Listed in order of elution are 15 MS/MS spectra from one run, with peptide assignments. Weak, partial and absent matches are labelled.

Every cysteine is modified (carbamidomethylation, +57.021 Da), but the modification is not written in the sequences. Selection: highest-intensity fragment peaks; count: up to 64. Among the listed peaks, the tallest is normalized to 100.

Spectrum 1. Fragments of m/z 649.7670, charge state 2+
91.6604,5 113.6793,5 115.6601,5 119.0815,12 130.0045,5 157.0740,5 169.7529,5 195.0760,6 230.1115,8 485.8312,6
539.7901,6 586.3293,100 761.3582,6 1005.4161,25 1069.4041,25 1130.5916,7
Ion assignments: 1069.40 y9 | 230.11 b2 | 761.36 y7-CH4SO
Sequence: TQDESSM[+15.9949]NTNR, probability 60%; else anything else, probability 40%

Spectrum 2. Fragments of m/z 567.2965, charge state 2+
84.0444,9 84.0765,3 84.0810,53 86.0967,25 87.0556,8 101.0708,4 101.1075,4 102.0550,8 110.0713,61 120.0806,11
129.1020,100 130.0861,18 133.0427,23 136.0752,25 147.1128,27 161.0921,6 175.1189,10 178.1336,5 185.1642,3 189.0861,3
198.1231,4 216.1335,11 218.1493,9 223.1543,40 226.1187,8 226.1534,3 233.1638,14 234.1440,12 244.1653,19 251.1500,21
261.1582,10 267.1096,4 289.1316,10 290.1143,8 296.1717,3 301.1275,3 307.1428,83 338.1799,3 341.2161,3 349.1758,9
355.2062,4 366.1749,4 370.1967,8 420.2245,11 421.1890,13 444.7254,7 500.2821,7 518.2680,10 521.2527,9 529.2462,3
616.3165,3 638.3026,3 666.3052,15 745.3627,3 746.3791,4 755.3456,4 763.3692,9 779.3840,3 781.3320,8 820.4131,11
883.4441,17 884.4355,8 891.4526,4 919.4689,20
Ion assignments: 147.11 y1 | 218.15 y2 | 355.21 y3 | 518.27 y4 | 746.38 y6 | 883.44 y7 | 251.15 b2 | 616.32 b5 | 779.38 b6 | 129.10 y1-H2O | 130.09 y1-NH3 | 338.18 y3-NH3 | 370.20 b3-H2O | 223.15 a2 | 366.17 int(HLD) | 84.08 immonium K-NH3 | 86.10 immonium L/I | 101.11 immonium K | 110.07 immonium H | 136.08 immonium Y
Sequence: HIHLDYHAK, probability 99%
Taxon: Mytilus edulis

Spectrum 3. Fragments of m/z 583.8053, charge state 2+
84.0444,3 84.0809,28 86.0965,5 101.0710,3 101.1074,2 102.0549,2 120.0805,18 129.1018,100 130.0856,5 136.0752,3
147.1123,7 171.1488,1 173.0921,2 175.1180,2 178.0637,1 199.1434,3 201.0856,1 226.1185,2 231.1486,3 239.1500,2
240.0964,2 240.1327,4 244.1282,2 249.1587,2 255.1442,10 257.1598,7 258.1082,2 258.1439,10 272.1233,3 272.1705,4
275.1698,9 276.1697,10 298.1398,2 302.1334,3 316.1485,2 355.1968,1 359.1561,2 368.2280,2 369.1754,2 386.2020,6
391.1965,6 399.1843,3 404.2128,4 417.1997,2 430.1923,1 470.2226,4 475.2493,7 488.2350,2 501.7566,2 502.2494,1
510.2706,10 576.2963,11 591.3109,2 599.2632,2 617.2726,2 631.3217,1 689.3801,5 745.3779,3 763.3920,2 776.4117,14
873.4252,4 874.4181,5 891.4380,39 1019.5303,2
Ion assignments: 147.11 y1 | 275.17 y2 | 404.21 y3 | 475.25 y4 | 576.30 y5 | 689.38 y6 | 776.41 y7 | 891.44 y8 | 1019.53 y9 | 510.27 y9++ | 276.17 b2 | 391.20 b3 | 591.31 b5 | 763.39 b7 | 129.10 y1-H2O | 130.09 y1-NH3 | 257.16 y2-H2O | 258.14 y2-NH3 | 386.20 y3-H2O | 873.43 y8-H2O | 745.38 b7-H2O | 173.09 int(TA) | 201.09 int(AE) | 240.10 int(EQ-H2O) | 244.13 int(KD) | 258.11 int(EQ) | 298.14 int(DSL-H2O) | 302.13 int(TAE) | 316.15 int(DSL) | 417.20 int(DSLT) | 430.19 int(TAEQ) | 84.04 immonium E-H2O | 84.08 immonium K-NH3 | 86.10 immonium L/I | 101.07 immonium Q | 101.11 immonium K | 102.05 immonium E | 120.08 immonium F
Sequence: FKDSLTAEQK, probability 99%
Taxon: Mytilus edulis

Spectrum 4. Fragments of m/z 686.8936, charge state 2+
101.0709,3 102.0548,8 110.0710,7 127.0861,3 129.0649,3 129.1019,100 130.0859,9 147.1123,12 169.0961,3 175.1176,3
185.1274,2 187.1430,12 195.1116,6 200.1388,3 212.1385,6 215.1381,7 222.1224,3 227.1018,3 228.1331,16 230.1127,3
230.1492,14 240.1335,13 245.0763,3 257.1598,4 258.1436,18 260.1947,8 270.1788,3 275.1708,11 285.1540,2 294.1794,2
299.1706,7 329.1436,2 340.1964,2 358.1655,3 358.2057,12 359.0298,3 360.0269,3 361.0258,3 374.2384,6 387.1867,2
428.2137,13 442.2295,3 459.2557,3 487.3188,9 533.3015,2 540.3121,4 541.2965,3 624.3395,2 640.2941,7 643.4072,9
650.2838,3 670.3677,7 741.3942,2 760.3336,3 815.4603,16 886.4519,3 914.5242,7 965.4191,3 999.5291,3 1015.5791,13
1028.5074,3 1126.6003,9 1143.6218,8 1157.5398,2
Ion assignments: 147.11 y1 | 275.17 y2 | 374.24 y3 | 487.32 y4 | 643.41 y6 | 815.46 y8 | 914.52 y9 | 1015.58 y10 | 1143.62 y11 | 230.15 b2 | 358.21 b3 | 459.26 b4 | 886.45 b9 | 999.53 b10 | 129.10 y1-H2O | 130.09 y1-NH3 | 257.16 y2-H2O | 258.14 y2-NH3 | 1126.60 y11-NH3 | 212.14 b2-H2O | 340.20 b3-H2O | 442.23 b4-NH3 | 540.31 b5-H2O | 541.30 b5-NH3 | 299.17 b6-H2O++ | 270.18 int(GVL) | 329.14 int(VGDG) | 101.07 immonium Q
Sequence: TKQTVGDGVLVQK, probability 99%
Taxon: Mytilus edulis

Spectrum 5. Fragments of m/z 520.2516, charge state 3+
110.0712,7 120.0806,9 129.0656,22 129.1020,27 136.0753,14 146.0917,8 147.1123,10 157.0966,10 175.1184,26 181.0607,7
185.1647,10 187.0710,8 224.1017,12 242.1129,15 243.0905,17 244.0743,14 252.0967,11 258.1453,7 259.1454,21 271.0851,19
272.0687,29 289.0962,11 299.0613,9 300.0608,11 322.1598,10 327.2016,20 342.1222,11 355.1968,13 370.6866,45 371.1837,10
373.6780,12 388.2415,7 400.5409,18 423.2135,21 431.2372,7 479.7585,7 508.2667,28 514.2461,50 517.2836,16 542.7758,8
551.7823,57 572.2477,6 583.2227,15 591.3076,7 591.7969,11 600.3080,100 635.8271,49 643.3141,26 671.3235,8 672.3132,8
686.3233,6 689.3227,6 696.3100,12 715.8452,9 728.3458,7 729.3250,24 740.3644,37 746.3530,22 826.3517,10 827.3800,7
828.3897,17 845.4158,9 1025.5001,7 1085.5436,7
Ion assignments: 175.12 y1 | 388.24 y3 | 517.28 y4 | 259.15 y4++ | 746.35 y7 | 373.68 y7++ | 845.42 y8 | 423.21 y8++ | 479.76 y9++ | 508.27 y10++ | 551.78 y11++ | 600.31 y12++ | 400.54 y12+++ | 635.83 y13++ | 715.85 y14++ | 289.10 b2 | 671.32 y6-H2O | 728.35 y7-H2O | 729.33 y7-NH3 | 828.39 y8-NH3 | 542.78 y11-H2O++ | 591.31 y12-H2O++ | 591.80 y12-NH3++ | 271.09 b2-H2O | 272.07 b2-NH3 | 342.12 b3-H2O | 583.22 b6-H2O | 696.31 b7-H2O | 514.25 precursor-H2O+++ | 129.10 int(VG-CO) | 157.10 int(VG) | 187.07 int(EG) | 224.10 int(PSG-H2O) | 242.11 int(PSG) | 258.15 int(SGI) | 327.20 int(GIVG) | 355.20 int(PSGI)
Sequence: QCAPSGIVGGDEGRR, probability 99%
Taxon: Mytilus edulis

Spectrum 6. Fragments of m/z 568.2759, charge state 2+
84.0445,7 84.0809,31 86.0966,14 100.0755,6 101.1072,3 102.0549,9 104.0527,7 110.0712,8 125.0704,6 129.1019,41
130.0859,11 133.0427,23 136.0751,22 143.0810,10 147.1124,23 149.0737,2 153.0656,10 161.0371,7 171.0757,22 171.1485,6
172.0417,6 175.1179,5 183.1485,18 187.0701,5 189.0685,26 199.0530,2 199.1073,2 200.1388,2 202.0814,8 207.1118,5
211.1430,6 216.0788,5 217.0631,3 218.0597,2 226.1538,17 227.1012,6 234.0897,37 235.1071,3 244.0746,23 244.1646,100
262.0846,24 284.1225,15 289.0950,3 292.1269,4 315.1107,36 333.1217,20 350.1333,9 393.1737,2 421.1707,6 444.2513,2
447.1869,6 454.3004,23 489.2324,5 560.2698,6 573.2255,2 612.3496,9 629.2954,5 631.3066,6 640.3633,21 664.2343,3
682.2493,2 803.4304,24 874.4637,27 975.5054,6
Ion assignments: 147.11 y1 | 244.16 y2 | 454.30 y4 | 640.36 y6 | 803.43 y7 | 874.46 y8 | 975.51 y9 | 262.08 b2 | 333.12 b3 | 682.25 b6 | 129.10 y1-H2O | 130.09 y1-NH3 | 226.15 y2-H2O | 244.07 b2-H2O | 315.11 b3-H2O | 664.23 b6-H2O | 133.04 a1 | 234.09 a2 | 183.15 int(PI-CO) | 187.07 int(GE) | 199.11 int(EP-CO) | 207.11 int(AY-CO) | 211.14 int(PI) | 227.10 int(EP) | 235.11 int(AY) | 284.12 int(GEP) | 292.13 int(AYG) | 350.13 int(YGE) | 393.17 int(TAYG) | 421.17 int(AYGE) | 447.19 int(YGEP) | 84.04 immonium E-H2O | 84.08 immonium K-NH3 | 86.10 immonium L/I | 101.11 immonium K | 102.05 immonium E | 136.08 immonium Y
Sequence: CTAYGEPIPK, probability 99%
Taxon: Mytilus edulis

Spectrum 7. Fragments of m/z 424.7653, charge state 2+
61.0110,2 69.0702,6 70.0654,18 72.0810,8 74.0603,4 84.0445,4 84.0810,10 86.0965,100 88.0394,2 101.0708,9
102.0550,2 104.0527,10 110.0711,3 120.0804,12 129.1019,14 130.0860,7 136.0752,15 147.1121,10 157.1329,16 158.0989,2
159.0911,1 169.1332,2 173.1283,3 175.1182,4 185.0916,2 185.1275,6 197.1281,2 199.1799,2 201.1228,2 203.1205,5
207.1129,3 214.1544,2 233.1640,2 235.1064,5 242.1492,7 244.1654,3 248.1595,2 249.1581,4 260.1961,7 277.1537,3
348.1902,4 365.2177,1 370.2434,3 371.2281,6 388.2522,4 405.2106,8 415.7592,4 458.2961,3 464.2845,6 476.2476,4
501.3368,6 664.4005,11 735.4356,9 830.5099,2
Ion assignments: 147.11 y1 | 260.20 y2 | 388.25 y3 | 501.34 y4 | 664.40 y5 | 735.44 y6 | 185.13 b2 | 348.19 b3 | 129.10 y1-H2O | 130.09 y1-NH3 | 370.24 y3-H2O | 371.23 y3-NH3 | 157.13 a2 | 415.76 precursor-H2O++ | 207.11 int(AY-CO) | 214.15 int(LQ-CO) | 235.11 int(AY) | 242.15 int(LQ) | 249.16 int(YL-CO) | 277.15 int(YL) | 405.21 int(YLQ) | 476.25 int(AYLQ) | 84.04 immonium Q-NH3 | 84.08 immonium K-NH3 | 86.10 immonium L/I | 101.07 immonium Q | 136.08 immonium Y
Sequence: IAYLQIK, probability 99%

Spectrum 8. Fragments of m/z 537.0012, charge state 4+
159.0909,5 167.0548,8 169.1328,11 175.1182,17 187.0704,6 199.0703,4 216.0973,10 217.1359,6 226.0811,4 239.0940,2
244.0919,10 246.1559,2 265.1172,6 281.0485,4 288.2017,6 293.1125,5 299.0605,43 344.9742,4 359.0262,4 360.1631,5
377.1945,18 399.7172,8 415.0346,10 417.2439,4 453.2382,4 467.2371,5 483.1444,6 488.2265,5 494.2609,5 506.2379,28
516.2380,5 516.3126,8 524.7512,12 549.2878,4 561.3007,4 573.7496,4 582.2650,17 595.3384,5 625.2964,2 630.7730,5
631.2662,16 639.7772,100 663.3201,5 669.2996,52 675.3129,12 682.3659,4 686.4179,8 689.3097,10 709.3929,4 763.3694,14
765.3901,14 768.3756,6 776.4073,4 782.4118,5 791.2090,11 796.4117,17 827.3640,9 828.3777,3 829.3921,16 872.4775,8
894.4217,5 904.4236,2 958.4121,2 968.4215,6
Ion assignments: 175.12 y1 | 246.16 y2 | 377.19 y3 | 506.24 y4 | 669.30 y5 | 768.38 y6 | 595.34 b5 | 682.37 b6 | 796.41 b7 | 467.24 b8++ | 524.75 b9++ | 582.27 b10++ | 639.78 b11++ | 689.31 b12++ | 488.23 y4-H2O | 516.24 b9-NH3++ | 573.75 b10-NH3++ | 630.77 b11-H2O++ | 631.27 b11-NH3++ | 265.12 int(YE-CO) | 293.11 int(YE) | 483.14 int(HDDD)
Sequence: RPPLMSNHDDDVVYEMAR, probability 99%
Taxon: Mytilus edulis

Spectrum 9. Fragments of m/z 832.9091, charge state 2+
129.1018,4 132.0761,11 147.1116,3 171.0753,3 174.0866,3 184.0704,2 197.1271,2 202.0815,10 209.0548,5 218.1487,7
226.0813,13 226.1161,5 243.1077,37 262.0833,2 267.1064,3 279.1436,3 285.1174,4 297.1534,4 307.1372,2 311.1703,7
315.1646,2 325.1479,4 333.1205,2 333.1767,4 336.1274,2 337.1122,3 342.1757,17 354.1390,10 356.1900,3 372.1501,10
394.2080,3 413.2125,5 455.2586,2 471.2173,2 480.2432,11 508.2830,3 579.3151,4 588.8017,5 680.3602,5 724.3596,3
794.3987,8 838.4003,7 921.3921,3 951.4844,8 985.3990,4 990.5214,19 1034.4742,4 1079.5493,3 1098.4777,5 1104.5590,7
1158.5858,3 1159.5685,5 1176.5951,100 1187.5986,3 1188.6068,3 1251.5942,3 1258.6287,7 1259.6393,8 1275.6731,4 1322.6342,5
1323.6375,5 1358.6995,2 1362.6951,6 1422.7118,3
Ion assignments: 508.28 y4 | 724.36 y6 | 838.40 y7 | 951.48 y8 | 1079.55 y9 | 1176.60 y10 | 588.80 y10++ | 1275.67 y11 | 1362.70 y12 | 202.08 b2 | 1158.59 y10-H2O | 1159.57 y10-NH3 | 1258.63 y11-NH3 | 184.07 b2-H2O | 285.12 b3-H2O | 372.15 b4-H2O | 471.22 b5-H2O | 174.09 a2 | 197.13 int(VP) | 226.12 int(PQ) | 297.15 int(LNS-H2O) | 315.16 int(LNS) | 356.19 int(QLN) | 1259.64 y11-NH3 13C
Sequence: NSTSVPQLNSEFVSR, probability 90%
Taxon: Mytilus edulis
Likely also present: NQVAM[+15.9949]NPVNTVFDAK, 2+, precursor 832.41. Ions: 147.11 y1 | 218.15 y2 | 243.11 b2 | 333.18 y3 | 342.18 b3 | 413.21 b4 | 480.24 y4 | 579.32 y5 | 680.36 y6 | 794.40 y7 | 990.52 y9 | 1104.56 y10 | 1251.59 y11 | 1322.63 y12

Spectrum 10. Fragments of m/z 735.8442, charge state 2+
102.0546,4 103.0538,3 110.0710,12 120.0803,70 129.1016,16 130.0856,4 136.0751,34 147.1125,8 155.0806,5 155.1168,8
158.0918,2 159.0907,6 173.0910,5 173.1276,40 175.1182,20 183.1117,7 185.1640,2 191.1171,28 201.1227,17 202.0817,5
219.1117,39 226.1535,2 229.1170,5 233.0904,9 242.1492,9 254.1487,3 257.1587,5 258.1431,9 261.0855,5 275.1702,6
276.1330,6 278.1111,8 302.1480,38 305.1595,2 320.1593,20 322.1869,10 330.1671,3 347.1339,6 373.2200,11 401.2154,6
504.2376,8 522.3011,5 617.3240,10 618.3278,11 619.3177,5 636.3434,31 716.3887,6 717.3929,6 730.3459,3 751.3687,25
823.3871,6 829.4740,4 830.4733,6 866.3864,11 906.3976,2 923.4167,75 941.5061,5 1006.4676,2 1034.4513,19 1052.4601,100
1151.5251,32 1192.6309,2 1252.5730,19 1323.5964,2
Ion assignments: 175.12 y1 | 322.19 y2 | 522.30 y4 | 636.34 y5 | 751.37 y6 | 923.42 y8 | 1052.46 y9 | 1151.53 y10 | 1252.57 y11 | 219.11 b2 | 320.16 b3 | 158.09 y1-NH3 | 305.16 y2-NH3 | 618.33 y5-H2O | 619.32 y5-NH3 | 906.40 y8-NH3 | 1034.45 y9-H2O | 302.15 b3-H2O | 401.22 b4-H2O | 191.12 a2 | 155.08 int(AT-H2O) | 173.09 int(AT) | 173.13 int(TV-CO) | 183.11 int(TV-H2O) | 201.12 int(TV) | 202.08 int(NS) | 229.12 int(VE) | 330.17 int(TVE) | 102.05 immonium E | 120.08 immonium F
Sequence: FATVEGDDNSIFR, probability 99%
Taxon: Mytilus edulis
Likely also present: YNSFQLVLNDQK, 2+, precursor 734.88. Ions: 147.11 y1 | 275.17 y2 | 278.11 b2 | 504.24 y4 | 617.32 y5 | 716.39 y6 | 829.47 y7

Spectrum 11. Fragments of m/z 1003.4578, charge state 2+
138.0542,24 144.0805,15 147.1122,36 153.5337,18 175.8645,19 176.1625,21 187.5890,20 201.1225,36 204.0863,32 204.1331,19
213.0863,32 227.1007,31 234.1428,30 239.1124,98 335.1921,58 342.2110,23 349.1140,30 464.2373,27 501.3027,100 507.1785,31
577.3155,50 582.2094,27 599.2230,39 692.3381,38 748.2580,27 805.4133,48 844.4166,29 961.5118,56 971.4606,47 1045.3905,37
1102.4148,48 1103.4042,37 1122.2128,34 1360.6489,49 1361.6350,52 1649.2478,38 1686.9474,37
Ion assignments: 147.11 y1 | 234.14 y2 | 335.19 y3 | 464.24 y4 | 577.32 y5 | 692.34 y6 | 805.41 y7 | 961.51 y9 | 239.11 b2 | 599.22 b5 | 1045.39 b9 | 1102.41 b10 | 971.46 precursor-CH4SO++
Sequence: HTNMDAM[+15.9949]DLGVLDIETSK, probability 98%
Taxon: Mytilus edulis

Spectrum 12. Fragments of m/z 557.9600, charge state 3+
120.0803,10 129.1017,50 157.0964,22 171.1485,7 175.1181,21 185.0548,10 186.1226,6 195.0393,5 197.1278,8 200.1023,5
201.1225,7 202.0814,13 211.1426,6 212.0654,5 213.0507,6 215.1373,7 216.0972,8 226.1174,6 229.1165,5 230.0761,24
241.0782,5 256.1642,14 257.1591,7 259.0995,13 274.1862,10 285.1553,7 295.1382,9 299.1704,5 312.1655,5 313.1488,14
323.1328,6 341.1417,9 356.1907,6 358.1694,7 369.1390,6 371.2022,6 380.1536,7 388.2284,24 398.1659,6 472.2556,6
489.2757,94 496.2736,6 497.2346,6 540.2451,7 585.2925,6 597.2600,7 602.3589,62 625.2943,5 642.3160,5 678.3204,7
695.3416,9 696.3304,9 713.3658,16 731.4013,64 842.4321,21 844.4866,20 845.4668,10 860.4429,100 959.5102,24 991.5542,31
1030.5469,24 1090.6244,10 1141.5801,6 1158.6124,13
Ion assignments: 175.12 y1 | 274.19 y2 | 388.23 y3 | 489.28 y4 | 602.36 y5 | 731.40 y6 | 860.44 y7 | 959.51 y8 | 1030.55 y9 | 1158.61 y10 | 157.10 b2 | 358.17 b4 | 642.32 b7 | 257.16 y2-NH3 | 371.20 y3-NH3 | 842.43 y7-H2O | 1141.58 y10-NH3 | 226.12 b3-H2O | 341.14 b4-NH3 | 398.17 b5-NH3 | 497.23 b6-NH3 | 625.29 b7-NH3 | 695.34 b8-H2O | 696.33 b8-NH3 | 129.10 a2 | 197.13 int(IT-H2O) | 200.10 int(QA) | 201.12 int(VE-CO) | 202.08 int(SN) | 215.14 int(IT) | 216.10 int(TN) | 229.12 int(VE) | 285.16 int(GVQ) | 299.17 int(VQA) | 356.19 int(GVQA)
Sequence: GVSNGVQAVEEITNVR, probability 99%
Taxon: Mytilus edulis

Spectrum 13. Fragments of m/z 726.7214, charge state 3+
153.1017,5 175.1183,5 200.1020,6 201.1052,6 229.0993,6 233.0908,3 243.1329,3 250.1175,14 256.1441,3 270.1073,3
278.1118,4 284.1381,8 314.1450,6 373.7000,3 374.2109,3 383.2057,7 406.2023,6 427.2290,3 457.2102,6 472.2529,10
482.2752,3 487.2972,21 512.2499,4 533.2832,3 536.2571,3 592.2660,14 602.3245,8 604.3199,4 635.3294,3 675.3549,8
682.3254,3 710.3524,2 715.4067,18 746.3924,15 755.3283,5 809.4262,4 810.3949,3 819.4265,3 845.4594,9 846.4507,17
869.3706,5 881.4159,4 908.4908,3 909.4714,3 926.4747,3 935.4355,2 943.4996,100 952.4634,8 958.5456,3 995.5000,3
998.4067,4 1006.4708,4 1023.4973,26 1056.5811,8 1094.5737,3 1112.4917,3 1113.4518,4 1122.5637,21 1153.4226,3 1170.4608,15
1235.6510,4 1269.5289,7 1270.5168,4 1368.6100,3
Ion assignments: 175.12 y1 | 374.21 y3 | 487.30 y4 | 602.32 y5 | 715.41 y6 | 846.45 y7 | 943.50 y8 | 472.25 y8++ | 1056.58 y9 | 278.11 b2 | 682.33 b6 | 810.39 b7 | 881.42 b8 | 952.46 b9 | 1023.50 b10 | 512.25 b10++ | 1122.56 b11 | 1235.65 b12 | 926.47 y8-NH3 | 935.44 b9-NH3 | 1006.47 b10-NH3 | 250.12 a2 | 995.50 a10 | 1094.57 a11 | 200.10 int(QA) | 201.11 int(PM-CO) | 229.10 int(PM) | 457.21 int(PMLD) | 533.28 int(PIGHQ) | 604.32 int(PIGHQA)
Sequence: NYPIGHQAAAVIPMLDLAQR, probability 99%
Taxon: Mytilus edulis

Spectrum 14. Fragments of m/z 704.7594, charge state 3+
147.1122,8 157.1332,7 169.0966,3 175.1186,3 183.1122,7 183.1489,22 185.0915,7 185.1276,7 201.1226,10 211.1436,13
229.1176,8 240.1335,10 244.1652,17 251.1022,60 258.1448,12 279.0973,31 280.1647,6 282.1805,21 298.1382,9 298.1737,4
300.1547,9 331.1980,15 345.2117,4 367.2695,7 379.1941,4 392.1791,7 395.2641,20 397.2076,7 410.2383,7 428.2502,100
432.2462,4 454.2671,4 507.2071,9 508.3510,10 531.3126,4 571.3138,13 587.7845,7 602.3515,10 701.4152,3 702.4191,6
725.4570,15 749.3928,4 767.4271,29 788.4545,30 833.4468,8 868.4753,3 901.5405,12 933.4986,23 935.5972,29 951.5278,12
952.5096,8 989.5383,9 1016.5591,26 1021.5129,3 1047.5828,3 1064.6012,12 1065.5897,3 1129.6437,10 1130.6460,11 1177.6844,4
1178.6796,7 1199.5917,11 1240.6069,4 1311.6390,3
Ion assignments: 147.11 y1 | 331.20 y3 | 428.25 y4 | 725.46 y7 | 935.60 y9 | 185.13 b2 | 571.31 b5 | 767.43 b7 | 951.53 b9 | 1064.60 b10 | 1177.68 b11 | 410.24 y4-H2O | 933.50 b9-H2O | 1047.58 b10-NH3 | 157.13 a2 | 282.18 int(PIA) | 395.26 int(LPIA) | 454.27 int(KEPV) | 508.35 int(PIALI)
Sequence: AIEKEPVPSILPIALIPPSK, probability 99%
Taxon: Mytilus edulis
Likely also present: DYIDISVAVSTPK, 2+, precursor 704.37. Ions: 244.17 y2 | 279.10 b2 | 345.21 y3 | 392.18 b3 | 432.25 y4 | 507.21 b4 | 531.31 y5 | 602.35 y6 | 701.42 y7 | 788.45 y8 | 901.54 y9 | 1016.56 y10 | 1129.64 y11

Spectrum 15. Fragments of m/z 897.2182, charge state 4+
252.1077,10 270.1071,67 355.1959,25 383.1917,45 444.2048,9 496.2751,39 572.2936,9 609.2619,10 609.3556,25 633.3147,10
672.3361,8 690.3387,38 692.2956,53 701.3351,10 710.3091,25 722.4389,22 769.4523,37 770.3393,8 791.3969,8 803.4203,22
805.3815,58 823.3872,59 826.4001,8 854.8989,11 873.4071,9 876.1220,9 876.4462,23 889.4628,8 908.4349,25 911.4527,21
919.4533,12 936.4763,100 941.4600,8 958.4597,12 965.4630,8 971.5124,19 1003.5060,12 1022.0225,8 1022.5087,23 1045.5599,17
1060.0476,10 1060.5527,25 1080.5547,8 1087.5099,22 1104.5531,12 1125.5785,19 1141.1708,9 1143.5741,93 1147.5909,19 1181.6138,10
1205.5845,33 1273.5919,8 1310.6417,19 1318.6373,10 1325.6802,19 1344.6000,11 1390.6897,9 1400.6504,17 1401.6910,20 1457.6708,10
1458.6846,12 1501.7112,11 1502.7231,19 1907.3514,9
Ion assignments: 633.31 y6 | 690.34 y7 | 803.42 y8 | 1143.57 y11 | 572.29 y11++ | 672.34 y13++ | 1501.71 y15 | 908.43 y18++ | 1325.68 y26++ | 252.11 b2 | 609.26 b5 | 710.31 b6 | 823.39 b7 | 936.48 b8 | 1205.58 b11 | 1125.58 y11-H2O | 692.30 b6-H2O | 805.38 b7-H2O | 919.45 b8-NH3 | 270.11 int(PGD) | 383.19 int(IPGD) | 496.28 int(PGDII) | 609.36 int(PGDIIL) | 1502.72 y15 13C
Sequence: NHDELTLIPGDIILLLADQTGAEPGWLGGEKDGK, probability 90%
Taxon: Mytilus edulis

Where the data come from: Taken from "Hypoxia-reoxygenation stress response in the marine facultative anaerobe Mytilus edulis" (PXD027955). The sample originates from Mytilus edulis. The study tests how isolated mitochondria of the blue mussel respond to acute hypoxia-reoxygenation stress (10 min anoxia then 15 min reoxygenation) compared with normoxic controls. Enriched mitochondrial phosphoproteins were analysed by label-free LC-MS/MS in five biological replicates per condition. Protease used: trypsin. Mass spectrometer: Q Exactive.